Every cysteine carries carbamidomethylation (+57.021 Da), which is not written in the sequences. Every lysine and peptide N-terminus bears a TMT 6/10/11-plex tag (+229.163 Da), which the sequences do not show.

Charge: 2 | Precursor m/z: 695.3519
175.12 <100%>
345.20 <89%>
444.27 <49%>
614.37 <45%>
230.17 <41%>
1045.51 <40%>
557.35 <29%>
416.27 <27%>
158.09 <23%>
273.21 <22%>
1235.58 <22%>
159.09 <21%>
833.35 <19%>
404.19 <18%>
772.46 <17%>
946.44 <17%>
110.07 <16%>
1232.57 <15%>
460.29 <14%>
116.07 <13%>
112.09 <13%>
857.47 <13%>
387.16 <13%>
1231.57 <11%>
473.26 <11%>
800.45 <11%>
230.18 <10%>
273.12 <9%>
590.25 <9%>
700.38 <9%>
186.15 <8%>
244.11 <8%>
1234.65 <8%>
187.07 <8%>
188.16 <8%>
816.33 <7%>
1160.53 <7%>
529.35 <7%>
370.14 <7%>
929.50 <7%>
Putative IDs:
1. DVLGWGENDR	99%
Chemical formula: C57[13C]4H93N16[15N]O20
Intensity explained: 77%
Cleavages seen: 8 of 9
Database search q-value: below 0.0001
Protein: Serine/threonine-protein phosphatase PP1-gamma catalytic subunit (PPP1CC, P36873)
Protein positions: 212-221
Organism: Homo sapiens
Neutral mass: 1388.689 Da
Order not shown by the fragments: N8-D9
Fragment matches:
* 175.12 = y1
* 404.19 = y3
* 590.25 = y5
* 833.35 = y7
* 946.44 = y8
* 1045.51 = y9
* 345.20 = b1
* 444.27 = b2
* 557.35 = b3
* 614.37 = b4
* 800.45 = b5
* 857.47 = b6
* 158.09 = y1-NH3
* 273.12 = y2-NH3
* 387.16 = y3-NH3
* 816.33 = y7-NH3
* 416.27 = a2
* 529.35 = a3
* 772.46 = a5
* 187.07 = GE internal
* 244.11 = GW internal
* 112.09 = imm. R-NH3
* 159.09 = imm. W
* 230.17 = intact tag

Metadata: Sampled organism(s): Homo sapiens. Experimental condition: run type: fraction series; material: cells; fraction: 3. Proteins were subjected to digestion with trypsin. Data were collected with HCD fragmentation on Q Exactive HF.